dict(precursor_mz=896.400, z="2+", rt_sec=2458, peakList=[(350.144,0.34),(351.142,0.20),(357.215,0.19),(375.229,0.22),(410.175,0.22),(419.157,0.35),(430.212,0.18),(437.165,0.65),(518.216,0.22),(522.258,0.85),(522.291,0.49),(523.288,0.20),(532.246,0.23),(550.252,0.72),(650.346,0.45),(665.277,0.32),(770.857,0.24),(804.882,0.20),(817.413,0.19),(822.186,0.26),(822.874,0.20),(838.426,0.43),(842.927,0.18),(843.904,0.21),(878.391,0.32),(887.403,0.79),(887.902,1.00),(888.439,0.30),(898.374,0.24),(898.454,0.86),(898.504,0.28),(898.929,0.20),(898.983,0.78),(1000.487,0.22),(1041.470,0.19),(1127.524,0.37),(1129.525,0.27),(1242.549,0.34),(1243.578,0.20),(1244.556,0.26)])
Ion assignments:
mz,ion
375.229,y3 +EVK
522.291,y4 +F
650.346,y5 +Q
838.426,y7 +ST
1127.524,y10 +SN[+0.9840]S
1242.549,y11 +D
822.874,y15²⁺
437.165,b4
550.252,b5 +L
665.277,b6 +D
357.215,y3-H2O
419.157,b4-H2O
532.246,b5-H2O
522.258,a5
887.403,p-H2O²⁺
887.902,p-NH3²⁺
Putative peptide: FSDSLDSN[+0.9840]SSTQFEVK
Posterior probability: 90%
Next best: -
Modified residues: deamidation on N8 | Theoretical neutral mass: 1790.7847 Da | Cleavages seen: 8 of 15 | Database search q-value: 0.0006 | Precursor neutral mass: 1790.785 Da

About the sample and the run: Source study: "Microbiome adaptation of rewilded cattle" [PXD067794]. The sample under study is from Bos taurus. Enzymatic digestion was performed using trypsin. The instrument was timsTOF Pro.